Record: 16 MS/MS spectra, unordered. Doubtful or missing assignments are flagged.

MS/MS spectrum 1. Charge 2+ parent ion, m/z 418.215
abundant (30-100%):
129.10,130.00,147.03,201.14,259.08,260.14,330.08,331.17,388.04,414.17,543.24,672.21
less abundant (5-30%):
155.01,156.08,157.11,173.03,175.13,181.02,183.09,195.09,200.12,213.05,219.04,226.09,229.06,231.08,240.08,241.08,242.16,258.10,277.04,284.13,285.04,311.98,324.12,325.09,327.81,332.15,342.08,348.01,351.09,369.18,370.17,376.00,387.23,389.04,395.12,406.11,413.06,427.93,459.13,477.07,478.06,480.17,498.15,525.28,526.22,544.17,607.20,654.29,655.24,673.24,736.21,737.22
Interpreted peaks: y1 at 147.03 | y2 at 260.14 | y3 at 331.17 | y5 at 607.20 | y6 at 736.21 | b2 at 229.06 | y1-H2O at 129.10 | a2 at 201.14 | a3 at 330.08 | y6 iso1 at 737.22
Candidates, best first:
* VEEM[+15.9949]AIK (almost certain)
Modified residues: oxidation on M4
Explained intensity: 31%

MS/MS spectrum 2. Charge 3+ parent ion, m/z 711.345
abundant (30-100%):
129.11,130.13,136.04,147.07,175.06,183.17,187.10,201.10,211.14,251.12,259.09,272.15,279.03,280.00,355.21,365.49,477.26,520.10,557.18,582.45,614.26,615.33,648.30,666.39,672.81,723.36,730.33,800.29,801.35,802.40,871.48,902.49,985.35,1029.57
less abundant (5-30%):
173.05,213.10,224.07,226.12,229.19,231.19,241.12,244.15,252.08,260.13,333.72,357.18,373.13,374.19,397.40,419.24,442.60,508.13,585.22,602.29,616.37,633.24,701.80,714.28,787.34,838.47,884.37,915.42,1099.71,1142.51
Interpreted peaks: y1 at 175.06 | y3 at 419.24 | y4 at 520.10 | y5 at 633.24 | y6 at 730.33 | y8 at 884.37 | y8(2+) at 442.60 | b2 at 244.15 | b3 at 373.13 | b3(2+) at 187.10 | b4(2+) at 280.00 | b7 at 800.29 | b8 at 871.48 | b2-H2O at 226.12 | y11-H3PO4(2+) or y10(2+) at 582.45 | b13(2+) or b14-H3PO4(2+) at 701.80 | y7 or y15(2+) at 787.34
Candidates, best first:
* KDEWGLAAPIS[+79.9663]PGPLTPM[+15.9949]R (almost certain)
Modified residues: phosphorylation on S11 and oxidation on M18
Explained intensity: 25%

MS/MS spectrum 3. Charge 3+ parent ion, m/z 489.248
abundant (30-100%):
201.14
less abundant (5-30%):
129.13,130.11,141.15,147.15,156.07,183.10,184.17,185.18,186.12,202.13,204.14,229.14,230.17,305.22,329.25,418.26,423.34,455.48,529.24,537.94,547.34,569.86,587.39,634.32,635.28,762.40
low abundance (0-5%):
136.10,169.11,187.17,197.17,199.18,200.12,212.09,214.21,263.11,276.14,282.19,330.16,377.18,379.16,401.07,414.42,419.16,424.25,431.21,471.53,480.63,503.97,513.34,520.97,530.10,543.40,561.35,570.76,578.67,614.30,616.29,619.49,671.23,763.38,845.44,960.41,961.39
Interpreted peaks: y1 at 147.15 | y2 at 204.14 | y3 at 305.22 | y4 at 418.26 | y5 at 547.34 | y6 at 634.32 | y7 at 762.40 | y10(2+) at 569.86 | y11(2+) at 619.49 | b2 at 229.14 | y1-H2O at 129.13 | y2-H2O at 186.12 | a2 at 201.14 | y4 iso1 at 419.16 | y6 iso1 at 635.28 | y7 iso1 at 763.38
Candidates, best first:
* DLVNDM[+15.9949]KSELTGK (almost certain)
Modified residues: oxidation on M6
Explained intensity: 54%

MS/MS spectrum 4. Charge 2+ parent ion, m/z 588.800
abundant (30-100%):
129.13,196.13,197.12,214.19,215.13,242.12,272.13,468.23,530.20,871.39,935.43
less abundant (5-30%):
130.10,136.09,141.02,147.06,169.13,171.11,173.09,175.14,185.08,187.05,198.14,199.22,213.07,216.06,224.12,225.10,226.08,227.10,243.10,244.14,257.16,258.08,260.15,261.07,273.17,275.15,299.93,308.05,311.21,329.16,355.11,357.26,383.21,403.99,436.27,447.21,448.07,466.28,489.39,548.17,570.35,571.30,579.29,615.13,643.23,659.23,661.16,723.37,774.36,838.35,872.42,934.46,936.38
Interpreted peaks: y1 at 147.06 | y2 at 275.15 | y4 at 489.39 | y6 at 723.37 | y7 at 838.35 | y8 at 935.43 | y8(2+) at 468.23 | b2 at 242.12 | y1-H2O at 129.13 | y2-H2O at 257.16 | y2-NH3 at 258.08 | b2-H2O at 224.12 | b4-H2O at 436.27 | a2 at 214.19 | a3 at 311.21 | y8 iso1 at 936.38
Candidates, best first:
* QLPDSM[+15.9949]TIQK (almost certain)
Modified residues: oxidation on M6
Explained intensity: 34%

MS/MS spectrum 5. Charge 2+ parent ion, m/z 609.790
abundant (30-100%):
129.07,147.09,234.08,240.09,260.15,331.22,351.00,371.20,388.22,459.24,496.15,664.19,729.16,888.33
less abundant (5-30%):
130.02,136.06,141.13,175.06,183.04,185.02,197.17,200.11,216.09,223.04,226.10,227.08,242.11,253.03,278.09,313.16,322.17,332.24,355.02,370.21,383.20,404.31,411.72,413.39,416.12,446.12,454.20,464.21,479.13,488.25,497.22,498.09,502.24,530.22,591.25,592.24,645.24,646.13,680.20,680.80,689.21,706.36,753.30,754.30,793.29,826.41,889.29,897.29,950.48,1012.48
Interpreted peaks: y1 at 147.09 | y2 at 234.08 | y3 at 331.22 | y4 at 446.12 | y6 at 689.21 | y7 at 826.41 | y8 at 897.29 | b3 at 322.17 | b5 at 530.22 | b6 at 645.24 | b8 at 888.33 | y1-H2O at 129.07 | y2-H2O at 216.09 | y3-H2O at 313.16 | a2 at 197.17 | a5 at 502.24 | b6 iso1 at 646.13 | b8 iso1 at 889.29
Candidates, best first:
* [-17.0265]-QLPAHDQDPSK (almost certain)
Modified residues: ammonia loss on the N-terminus
Explained intensity: 34%

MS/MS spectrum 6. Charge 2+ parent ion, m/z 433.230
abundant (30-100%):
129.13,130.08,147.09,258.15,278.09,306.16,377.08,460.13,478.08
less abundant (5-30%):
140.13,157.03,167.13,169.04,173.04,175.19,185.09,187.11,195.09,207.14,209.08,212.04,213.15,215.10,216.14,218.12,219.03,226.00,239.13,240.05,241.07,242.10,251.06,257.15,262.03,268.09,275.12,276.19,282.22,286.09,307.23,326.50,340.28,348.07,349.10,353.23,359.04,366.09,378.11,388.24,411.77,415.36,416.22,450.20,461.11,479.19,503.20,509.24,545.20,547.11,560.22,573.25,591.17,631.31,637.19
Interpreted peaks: y1 at 147.09 | y2 at 275.12 | y3 at 388.24 | y5 at 560.22 | b2 at 169.04 | b3 at 306.16 | b4 at 377.08 | b5 at 478.08 | b6 at 591.17 | y1-H2O at 129.13 | y2-H2O at 257.15 | b5-H2O at 460.13 | b6-H2O at 573.25 | a3 at 278.09 | a5 at 450.20 | b4 iso1 at 378.11 | b5 iso1 at 479.19
Candidates, best first:
* [-17.0265]-QGHATLQK (almost certain)
Modified residues: cyclisation to pyroglutamate on the N-terminus
Explained intensity: 46%

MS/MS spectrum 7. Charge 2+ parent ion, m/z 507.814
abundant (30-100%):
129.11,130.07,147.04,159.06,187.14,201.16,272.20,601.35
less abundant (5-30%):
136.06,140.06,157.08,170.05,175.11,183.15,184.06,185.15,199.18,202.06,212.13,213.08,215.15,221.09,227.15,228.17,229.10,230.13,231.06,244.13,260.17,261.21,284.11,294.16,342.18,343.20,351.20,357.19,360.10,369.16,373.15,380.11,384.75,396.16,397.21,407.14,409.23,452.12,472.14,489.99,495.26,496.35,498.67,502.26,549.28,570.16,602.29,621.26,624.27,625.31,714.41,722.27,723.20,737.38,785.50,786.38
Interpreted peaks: y1 at 147.04 | y2 at 260.17 | y3 at 373.15 | y4(2+) at 272.20 | y6 at 785.50 | b2 at 230.13 | b4 at 472.14 | y1-H2O at 129.11 | y1-NH3 at 130.07 | b2-H2O at 212.13 | b2-NH3 at 213.08 | b5-H2O at 624.27 | b6-H2O at 737.38
Candidates, best first:
* QTLEK[+42.0106]ILK (highly likely)
Modified residues: acetylation on K5
Explained intensity: 27%

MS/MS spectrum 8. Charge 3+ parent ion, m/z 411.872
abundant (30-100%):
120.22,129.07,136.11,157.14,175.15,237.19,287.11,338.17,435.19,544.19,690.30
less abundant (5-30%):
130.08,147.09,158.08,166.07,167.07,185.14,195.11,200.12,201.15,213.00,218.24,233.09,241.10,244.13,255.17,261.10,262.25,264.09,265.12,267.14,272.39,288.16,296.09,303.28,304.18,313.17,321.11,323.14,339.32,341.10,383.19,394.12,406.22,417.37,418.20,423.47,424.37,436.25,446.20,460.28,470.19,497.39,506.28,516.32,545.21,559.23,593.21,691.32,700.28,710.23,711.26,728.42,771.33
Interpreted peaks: y1 at 175.15 | y2 at 338.17 | y3 at 435.19 | y3(2+) at 218.24 | y4 at 506.28 | y5 at 593.21 | y6 at 690.30 | y8(2+) at 497.39 | b2 at 241.10 | b4 at 544.19 | y1-H2O at 157.14 | y3-NH3 at 418.20 | a2 at 213.00 | b5(2+) or y2-NH3 at 321.11 | immonium F at 120.22 | immonium Y at 136.11 | y3 iso1 at 436.25 | b4 iso1 at 545.21 | y6 iso1 at 691.32
Candidates, best first:
* [-18.0106]-EEFRPSAPYR (almost certain)
Modified residues: dehydration on the N-terminus
Explained intensity: 46%

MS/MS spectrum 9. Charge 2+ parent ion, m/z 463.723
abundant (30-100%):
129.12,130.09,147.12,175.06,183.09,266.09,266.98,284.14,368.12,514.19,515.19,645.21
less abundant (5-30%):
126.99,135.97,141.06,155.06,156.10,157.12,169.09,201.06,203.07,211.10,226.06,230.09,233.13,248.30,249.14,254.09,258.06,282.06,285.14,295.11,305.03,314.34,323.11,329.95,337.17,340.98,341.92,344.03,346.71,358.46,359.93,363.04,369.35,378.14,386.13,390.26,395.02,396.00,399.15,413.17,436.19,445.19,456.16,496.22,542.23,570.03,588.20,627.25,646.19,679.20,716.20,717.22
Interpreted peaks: y1 at 147.12 | y2 at 284.14 | y3 at 413.17 | y4 at 514.19 | y5 at 645.21 | y5(2+) at 323.11 | y6 at 716.20 | b2 at 211.10 | b3 at 282.06 | y1-H2O at 129.12 | y2-H2O at 266.09 | y5-H2O at 627.25 | a2 at 183.09 | a3 at 254.09 | y4-H2O or b5-H2O at 496.22 | y4 iso1 at 515.19
Candidates, best first:
* [-18.0106]-EVAMTEHK (almost certain)
Modified residues: dehydration on the N-terminus
Explained intensity: 40%

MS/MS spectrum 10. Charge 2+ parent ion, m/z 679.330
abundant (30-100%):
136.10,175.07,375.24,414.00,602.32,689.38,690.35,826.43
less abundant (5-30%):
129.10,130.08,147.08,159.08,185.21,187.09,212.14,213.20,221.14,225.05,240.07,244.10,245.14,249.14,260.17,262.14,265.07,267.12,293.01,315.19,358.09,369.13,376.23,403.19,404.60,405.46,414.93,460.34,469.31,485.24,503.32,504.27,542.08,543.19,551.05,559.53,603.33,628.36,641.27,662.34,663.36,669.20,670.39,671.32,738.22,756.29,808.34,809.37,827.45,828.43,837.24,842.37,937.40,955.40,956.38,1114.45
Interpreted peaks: y1 at 175.07 | y2 at 262.14 | y3 at 375.24 | y4 at 503.32 | y5 at 602.32 | y6 at 689.38 | y7 at 826.43 | y7(2+) at 414.00 | y8 at 955.40 | b2 at 240.07 | b3 at 403.19 | b5 at 669.20 | b6 at 756.29 | y2-H2O at 244.10 | y4-H2O at 485.24 | y7-NH3 at 809.37 | y8-H2O at 937.40 | b6-H2O at 738.22 | b7-H2O at 837.24 | a2 at 212.14 | a5 at 641.27 | immonium Y at 136.10 | y3 iso1 at 376.23 | y4 iso1 at 504.27 | y5 iso1 at 603.33 | y6 iso1 at 690.35 | y7 iso1 at 827.45 | y8 iso1 at 956.38
Candidates, best first:
* [-17.0265]-QQYEHSVQISR (almost certain)
Modified residues: ammonia loss on the N-terminus
Explained intensity: 63%

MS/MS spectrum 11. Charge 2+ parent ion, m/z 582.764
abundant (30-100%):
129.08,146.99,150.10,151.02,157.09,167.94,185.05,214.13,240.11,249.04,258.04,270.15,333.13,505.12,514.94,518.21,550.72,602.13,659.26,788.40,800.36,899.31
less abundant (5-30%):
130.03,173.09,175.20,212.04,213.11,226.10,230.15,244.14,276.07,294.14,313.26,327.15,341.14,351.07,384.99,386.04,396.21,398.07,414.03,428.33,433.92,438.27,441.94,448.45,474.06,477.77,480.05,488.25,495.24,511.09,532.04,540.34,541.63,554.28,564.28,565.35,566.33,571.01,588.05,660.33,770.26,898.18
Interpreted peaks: y1 at 146.99 | y3 at 333.13 | y5 at 505.12 | y6 at 602.13 | y7 at 659.26 | y8 at 788.40 | b2 at 249.04 | y1-H2O at 129.08 | y8-H2O at 770.26 | y7 iso1 at 660.33
Candidates, best first:
* TM[+15.9949]QEGPGDSVK (almost certain)
Modified residues: oxidation on M2
Explained intensity: 26%

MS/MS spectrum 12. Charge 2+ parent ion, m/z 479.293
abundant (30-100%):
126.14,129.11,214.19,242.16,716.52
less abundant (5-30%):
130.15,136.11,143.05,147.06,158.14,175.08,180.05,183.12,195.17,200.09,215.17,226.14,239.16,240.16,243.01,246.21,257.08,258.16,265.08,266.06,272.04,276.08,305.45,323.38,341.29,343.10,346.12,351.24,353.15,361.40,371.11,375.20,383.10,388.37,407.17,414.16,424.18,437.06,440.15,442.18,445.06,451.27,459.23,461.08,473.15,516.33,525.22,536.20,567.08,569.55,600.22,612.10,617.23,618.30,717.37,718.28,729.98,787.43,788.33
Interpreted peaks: y1 at 147.06 | y3 at 346.12 | y4 at 516.33 | y5 at 617.23 | y6 at 716.52 | y7 at 787.43 | b2 at 242.16 | b3 at 341.29 | b4 at 442.18 | y1-H2O at 129.11 | y2-H2O at 257.08 | y2-NH3 at 258.16 | y5-NH3 at 600.22 | b3-H2O at 323.38 | b4-H2O at 424.18 | a1 at 143.05 | a2 at 214.19 | y5 iso1 at 618.30 | y6 iso1 at 717.37
Candidates, best first:
* K[+42.0106]AVTK[+42.0106]AQK (highly likely)
Modified residues: acetylation on K1 and acetylation on K5
Explained intensity: 44%

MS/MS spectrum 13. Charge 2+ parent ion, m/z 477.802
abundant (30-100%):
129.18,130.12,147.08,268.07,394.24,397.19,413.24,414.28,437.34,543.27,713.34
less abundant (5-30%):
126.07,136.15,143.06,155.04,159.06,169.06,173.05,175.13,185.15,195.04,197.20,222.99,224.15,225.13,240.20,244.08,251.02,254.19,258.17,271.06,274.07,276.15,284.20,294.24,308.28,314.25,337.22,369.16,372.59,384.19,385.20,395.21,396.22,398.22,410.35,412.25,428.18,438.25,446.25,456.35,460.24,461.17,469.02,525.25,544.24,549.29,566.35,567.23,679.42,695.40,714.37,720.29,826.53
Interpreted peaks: y1 at 147.08 | y2 at 276.15 | y4 at 446.25 | y5 at 543.27 | y6 at 713.34 | y7 at 826.53 | b3 at 412.25 | b5 at 566.35 | b6 at 679.42 | y4-H2O at 428.18 | y5-H2O at 525.25 | y6-H2O at 695.40 | b2-NH3 at 225.13 | b3-H2O at 394.24 | b5-NH3 at 549.29 | a3 at 384.19 | p-H2O(2+) at 469.02 | y5 iso1 at 544.24 | y6 iso1 at 714.37
Candidates, best first:
* KLK[+42.0106]PGLEK (almost certain)
Modified residues: acetylation on K3
Explained intensity: 34%

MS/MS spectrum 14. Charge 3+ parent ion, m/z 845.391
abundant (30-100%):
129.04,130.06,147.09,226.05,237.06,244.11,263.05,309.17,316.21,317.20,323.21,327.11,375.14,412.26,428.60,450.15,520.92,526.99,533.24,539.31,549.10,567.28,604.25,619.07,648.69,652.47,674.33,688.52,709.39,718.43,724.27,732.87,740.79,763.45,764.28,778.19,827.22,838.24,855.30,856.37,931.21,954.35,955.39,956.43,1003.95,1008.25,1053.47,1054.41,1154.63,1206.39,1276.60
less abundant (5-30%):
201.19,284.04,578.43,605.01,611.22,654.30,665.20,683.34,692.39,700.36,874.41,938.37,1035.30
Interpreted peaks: y1 at 147.09 | y3 at 317.20 | y5 at 533.24 | y6 at 604.25 | y7 at 718.43 | y8 at 855.30 | y9 at 954.35 | y11 at 1154.63 | y14(2+) at 740.79 | y18(2+) at 1003.95 | b6 at 665.20 | b7 at 778.19 | b9 at 1054.41 | y1-H2O at 129.04 | y7-H2O at 700.36 | y13-H2O(2+) at 683.34 | b3-H3PO4 at 244.11 | b6-H3PO4(2+) at 284.04 | y13(2+) or b13-H3PO4(2+) at 692.39 | y10 or y19(2+) at 1053.47 | y8 iso1 at 856.37 | y9 iso1 at 955.39
Candidates, best first:
* SS[+79.9663]SSVHLM[+15.9949]EPQTTVVHNATDGIK (about even)
* S[+79.9663]SSSVHLM[+15.9949]EPQTTVVHNATDGIK (less likely)
* SSS[+79.9663]SVHLM[+15.9949]EPQTTVVHNATDGIK (less likely)
* SSSS[+79.9663]VHLM[+15.9949]EPQTTVVHNATDGIK (less likely)
The peaks do not settle the modification site.

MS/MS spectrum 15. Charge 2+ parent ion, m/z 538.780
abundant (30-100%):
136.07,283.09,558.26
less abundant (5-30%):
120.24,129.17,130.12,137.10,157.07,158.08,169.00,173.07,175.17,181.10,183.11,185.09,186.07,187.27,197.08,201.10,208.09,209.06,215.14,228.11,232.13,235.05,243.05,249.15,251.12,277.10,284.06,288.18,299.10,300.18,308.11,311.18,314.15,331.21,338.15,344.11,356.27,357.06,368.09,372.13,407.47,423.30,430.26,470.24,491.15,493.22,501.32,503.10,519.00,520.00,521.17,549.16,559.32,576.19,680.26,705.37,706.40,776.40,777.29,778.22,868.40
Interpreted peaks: y1 at 175.17 | y2 at 232.13 | y3 at 331.21 | y4 at 430.26 | y5 at 501.32 | y5(2+) at 251.12 | y6 at 558.26 | y7 at 705.37 | y8 at 868.40 | b2 at 209.06 | b3 at 372.13 | b5 at 576.19 | y1-H2O at 157.07 | y1-NH3 at 158.08 | y2-NH3 at 215.14 | y3-NH3 at 314.15 | a2 at 181.10 | a3 at 344.11 | a4 at 491.15 | immonium Y at 136.07 | y6 iso1 at 559.32 | y7 iso1 at 706.40
Candidates, best first:
* [-17.0265]-QPYFGAVVGR (almost certain)
Modified residues: ammonia loss on the N-terminus
Explained intensity: 55%

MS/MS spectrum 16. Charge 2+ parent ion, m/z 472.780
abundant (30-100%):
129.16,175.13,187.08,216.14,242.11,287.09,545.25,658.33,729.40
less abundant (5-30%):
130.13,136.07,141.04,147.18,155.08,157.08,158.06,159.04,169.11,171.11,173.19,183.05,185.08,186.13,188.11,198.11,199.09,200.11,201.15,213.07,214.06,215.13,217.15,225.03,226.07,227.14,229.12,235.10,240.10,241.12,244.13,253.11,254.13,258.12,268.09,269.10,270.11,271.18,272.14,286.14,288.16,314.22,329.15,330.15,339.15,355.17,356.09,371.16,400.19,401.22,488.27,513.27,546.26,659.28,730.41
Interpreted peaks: y1 at 175.13 | y4 at 545.25 | y5 at 658.33 | y6 at 729.40 | b2 at 216.14 | b3 at 287.09 | b4 at 400.19 | y1-H2O at 157.08 | b2-H2O at 198.11 | b2-NH3 at 199.09 | b3-NH3 or y2-H2O at 270.11 | y4 iso1 at 546.26 | y5 iso1 at 659.28 | y6 iso1 at 730.41
Candidates, best first:
* QSALSK[+42.0106]LR (highly likely)
Modified residues: acetylation on K6
Explained intensity: 39%

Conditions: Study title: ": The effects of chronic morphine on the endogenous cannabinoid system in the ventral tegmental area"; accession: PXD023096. Sampled organism(s): Rattus norvegicus. MS instrument: Orbitrap Fusion Lumos. Fragment tolerance: 0.5 m/z.